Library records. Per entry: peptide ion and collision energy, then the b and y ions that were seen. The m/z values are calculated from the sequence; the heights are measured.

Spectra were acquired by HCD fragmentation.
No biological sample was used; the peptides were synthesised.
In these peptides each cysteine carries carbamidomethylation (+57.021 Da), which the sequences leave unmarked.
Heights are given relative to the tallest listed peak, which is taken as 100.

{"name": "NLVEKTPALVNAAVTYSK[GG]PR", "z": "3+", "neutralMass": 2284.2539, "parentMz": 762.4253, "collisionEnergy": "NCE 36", "peaks": [[175.1190, 9.0, "y1"], [228.1343, 32.0, "b2"], [272.1717, 15.0, "y2"], [327.2027, 21.0, "b3"], [456.2453, 5.0, "b4"], [483.7846, 5.0, "b9(2+)"], [514.3096, 8.0, "y3"], [533.3188, 7.0, "b10(2+)"], [590.3402, 3.0, "b11(2+)"], [601.3416, 30.0, "y4"], [625.8588, 12.0, "b12(2+)"], [685.3879, 10.0, "b6"], [764.4050, 37.0, "y5"], [853.4778, 19.0, "b8"], [865.4526, 100.0, "y6"], [964.5211, 56.0, "y7"], [966.5618, 25.0, "b9"], [1035.5582, 39.0, "y8"], [1065.6302, 9.0, "b10"], [1106.5953, 16.0, "y9"], [1220.6382, 21.0, "y10"]]}

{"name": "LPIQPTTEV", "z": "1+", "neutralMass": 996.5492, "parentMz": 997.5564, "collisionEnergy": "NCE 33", "peaks": [[211.1441, 72.2, "b2"], [247.1288, 6.3, "y2"], [324.2282, 29.1, "b3"], [348.1765, 16.5, "y3"], [449.2242, 7.6, "y4"], [452.2867, 79.7, "b4"], [546.2770, 100.0, "y5"], [549.3395, 3.8, "b5"], [650.3872, 6.3, "b6"], [674.3356, 11.4, "y6"], [751.4349, 2.5, "b7"], [880.4775, 3.8, "b8"], [884.4724, 5.1, "y8"]]}

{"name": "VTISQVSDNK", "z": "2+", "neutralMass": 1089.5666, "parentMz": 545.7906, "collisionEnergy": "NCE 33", "peaks": [[147.1128, 6.0, "y1"], [201.1234, 46.0, "b2"], [261.1557, 27.0, "y2"], [345.6745, 1.0, "y6(2+)"], [376.1827, 11.0, "y3"], [401.2395, 2.0, "b4"], [445.7325, 2.0, "y8(2+)"], [463.2147, 45.0, "y4"], [529.2980, 3.0, "b5"], [562.2831, 32.0, "y5"], [690.3417, 16.0, "y6"], [777.3737, 100.0, "y7"], [890.4578, 54.0, "y8"], [991.5055, 23.0, "y9"]]}

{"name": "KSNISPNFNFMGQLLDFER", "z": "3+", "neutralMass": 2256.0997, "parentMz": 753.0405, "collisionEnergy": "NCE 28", "peaks": [[175.1190, 8.0, "y1"], [304.1616, 5.0, "y2"], [330.1772, 3.0, "b3"], [371.1981, 3.0, "b7(2+)"], [443.2613, 11.0, "b4"], [444.7323, 6.0, "b8(2+)"], [451.2299, 14.0, "y3"], [501.7538, 14.0, "b9(2+)"], [530.2933, 17.0, "b5"], [554.7764, 4.0, "y9(2+)"], [566.2569, 37.0, "y4"], [575.2880, 38.0, "b10(2+)"], [627.3461, 2.0, "b6"], [628.3106, 5.0, "y10(2+)"], [640.8082, 4.0, "b11(2+)"], [679.3409, 64.0, "y5"], [685.3321, 2.0, "y11(2+)"], [733.3483, 8.0, "b13(2+)"], [741.3890, 26.0, "b7"], [789.8903, 6.0, "b14(2+)"], [792.4250, 37.0, "y6"], [864.4141, 5.0, "y14(2+)"], [888.4574, 14.0, "b8"], [920.4836, 14.0, "y7"], [977.5051, 100.0, "y8"], [1002.5003, 28.0, "b9"], [1108.5455, 41.0, "y9"], [1149.5687, 15.0, "b10"], [1255.6140, 15.0, "y10"], [1280.6093, 3.0, "b11"], [1369.6569, 6.0, "y11"]]}

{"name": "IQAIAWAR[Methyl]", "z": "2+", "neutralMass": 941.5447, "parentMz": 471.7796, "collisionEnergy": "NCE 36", "peaks": [[189.1346, 24.0, "y1"], [242.1499, 39.0, "b2"], [260.1717, 9.0, "y2"], [313.1870, 19.0, "b3"], [446.2510, 17.0, "y3"], [517.2881, 42.0, "y4"], [630.3722, 32.0, "y5"], [683.3875, 1.0, "b6"], [701.4093, 100.0, "y6"], [829.4679, 14.0, "y7"]]}

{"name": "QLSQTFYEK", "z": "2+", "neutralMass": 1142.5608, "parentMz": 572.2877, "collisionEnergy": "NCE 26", "peaks": [[147.1128, 20.0, "y1"], [242.1499, 17.1, "b2"], [276.1554, 17.1, "y2"], [329.1819, 8.6, "b3"], [408.2003, 2.9, "y6(2+)"], [439.2187, 28.6, "y3"], [451.7163, 11.4, "y7(2+)"], [586.2871, 28.6, "y4"], [687.3348, 62.8, "y5"], [815.3934, 17.1, "y6"], [902.4254, 100.0, "y7"], [1015.5095, 8.6, "y8"]]}

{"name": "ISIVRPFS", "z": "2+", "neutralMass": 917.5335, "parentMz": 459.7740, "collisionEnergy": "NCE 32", "peaks": [[106.0499, 1.0, "y1"], [201.1234, 15.0, "b2"], [350.1711, 9.0, "y3"], [506.2722, 12.0, "y4"], [569.3770, 2.0, "b5"], [605.3406, 38.0, "y5"], [718.4246, 51.0, "y6"], [805.4567, 100.0, "y7"]]}

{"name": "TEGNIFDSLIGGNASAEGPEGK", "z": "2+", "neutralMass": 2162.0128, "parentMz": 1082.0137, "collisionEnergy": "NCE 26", "peaks": [[147.1128, 1.0, "y1"], [204.1343, 7.0, "y2"], [231.0975, 6.0, "b2"], [288.1190, 2.0, "b3"], [402.1619, 16.0, "b4"], [430.2296, 10.0, "y4"], [487.2511, 40.0, "y5"], [515.2460, 18.0, "b5"], [616.2937, 12.0, "y6"], [662.3144, 5.0, "b6"], [687.3308, 10.0, "y7"], [774.3629, 14.0, "y8"], [777.3414, 7.0, "b7"], [845.4000, 9.0, "y9"], [864.3734, 4.0, "b8"], [959.4429, 16.0, "y10"], [966.9685, 2.0, "y20(2+)"], [977.4575, 10.0, "b9"], [1016.4644, 18.0, "y11"], [1073.4858, 100.0, "y12"], [1090.5415, 8.0, "b10"], [1147.5630, 2.0, "b11"], [1186.5698, 39.0, "y13"], [1299.6539, 10.0, "y14"], [1386.6859, 14.0, "y15"], [1389.6644, 2.0, "b14"], [1501.7129, 14.0, "y16"], [1648.7812, 21.0, "y17"], [1676.7762, 2.0, "b17"], [1761.8654, 2.0, "y18"]]}

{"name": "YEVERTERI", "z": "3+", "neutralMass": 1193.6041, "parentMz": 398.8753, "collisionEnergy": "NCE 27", "peaks": [[288.2030, 2.0, "y2"], [293.1132, 6.0, "b2"], [337.7008, 5.0, "y5(2+)"], [402.2221, 8.0, "y6(2+)"], [451.7563, 82.0, "y7(2+)"], [516.2776, 100.0, "y8(2+)"], [518.2933, 2.0, "y4"]]}

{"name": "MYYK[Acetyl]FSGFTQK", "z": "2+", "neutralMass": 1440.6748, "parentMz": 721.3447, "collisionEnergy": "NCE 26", "peaks": [[147.1128, 6.0, "y1"], [275.1714, 5.0, "y2"], [295.1111, 47.0, "b2"], [334.1741, 21.0, "y6(2+)"], [376.2191, 13.0, "y3"], [458.1744, 13.0, "b3"], [492.7611, 8.0, "y8(2+)"], [523.2875, 5.0, "y4"], [574.2928, 58.0, "y9(2+)"], [580.3090, 19.0, "y5"], [628.2800, 15.0, "b4"], [655.8244, 15.0, "y10(2+)"], [667.3409, 47.0, "y6"], [775.3484, 4.0, "b5"], [814.4094, 100.0, "y7"], [862.3804, 1.0, "b6"], [919.4019, 1.0, "b7"], [984.5149, 54.0, "y8"], [1066.4702, 2.0, "b8"], [1147.5782, 73.0, "y9"], [1310.6416, 10.0, "y10"]]}